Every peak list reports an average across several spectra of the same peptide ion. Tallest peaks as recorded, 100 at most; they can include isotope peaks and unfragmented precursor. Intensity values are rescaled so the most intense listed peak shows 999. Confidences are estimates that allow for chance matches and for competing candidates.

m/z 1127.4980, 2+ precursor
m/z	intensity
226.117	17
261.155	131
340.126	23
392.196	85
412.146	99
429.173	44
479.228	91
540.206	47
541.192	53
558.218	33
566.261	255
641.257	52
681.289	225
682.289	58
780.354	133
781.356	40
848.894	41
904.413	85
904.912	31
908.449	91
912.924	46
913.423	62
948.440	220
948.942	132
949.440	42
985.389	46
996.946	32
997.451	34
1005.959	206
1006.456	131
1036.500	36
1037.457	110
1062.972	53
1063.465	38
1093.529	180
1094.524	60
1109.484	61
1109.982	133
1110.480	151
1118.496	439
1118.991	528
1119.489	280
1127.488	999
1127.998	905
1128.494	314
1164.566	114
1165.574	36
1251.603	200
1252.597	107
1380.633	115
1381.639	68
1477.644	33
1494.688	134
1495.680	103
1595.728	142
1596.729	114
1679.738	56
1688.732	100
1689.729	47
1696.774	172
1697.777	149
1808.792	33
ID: ENN[Deamidated]AQTTNESAGQKVDSSMNK
Confidence: 0.80
Next best: EN[Deamidated]NAQTTNESAGQKVDSSMNK, probability 0.15
Protein's organism: Escherichia coli
Marked peaks, assuming the first:
* 261.155 = y2 +NK
* 392.196 = y3 +M
* 479.228 = y4 +S
* 566.261 = y5 +S
* 681.289 = y6 +D
* 780.354 = y7 +V
* 908.449 = y8 +K
* 1036.500 = y9 +Q
* 1093.529 = y10 +G
* 1164.566 = y11 +A
* 1251.603 = y12 +S
* 1380.633 = y13 +E
* 1494.688 = y14 +N
* 1595.728 = y15 +T
* 1696.774 = y16 +T
* 848.894 = y16++
* 912.924 = y17++ +Q
* 948.440 = y18++ +A
* 1005.959 = y19++ +N[Deamidated]
* 1062.972 = y20++ +N
* 558.218 = b5
* 1688.732 = b16
* 1477.644 = y14-NH3
* 1679.738 = y16-NH3
* 904.413 = y17-NH3++
* 996.946 = y19-H2O++
* 412.146 = b4-H2O
* 540.206 = b5-H2O
* 541.192 = b5-NH3
* 641.257 = b6-H2O
* 985.389 = b9-H2O
* 1118.496 = precursor-H2O++
* 1127.488 = precursor++
* 429.173 = internal-NN[Deamidated]AQ
* 682.289 = y6 M+1
* 781.356 = y7 M+1
* 904.912 = y17-NH3++ M+1
* 913.423 = y17++ M+1
* 948.942 = y18++ M+1
* 949.440 = y18++ M+2
* 997.451 = y19-H2O++ M+1
* 1006.456 = y19++ M+1
* 1063.465 = y20++ M+1
* 1094.524 = y10 M+1
* 1118.991 = precursor-H2O++ M+1
* 1119.489 = precursor-H2O++ M+2
* 1127.998 = precursor++ M+1
* 1128.494 = precursor++ M+2
* 1165.574 = y11 M+1
* 1252.597 = y12 M+1
* 1381.639 = y13 M+1
* 1495.680 = y14 M+1
* 1596.729 = y15 M+1
* 1689.729 = b16 M+1
* 1697.777 = y16 M+1

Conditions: Species of origin: Escherichia coli. The spectra were recorded with HCD fragmentation.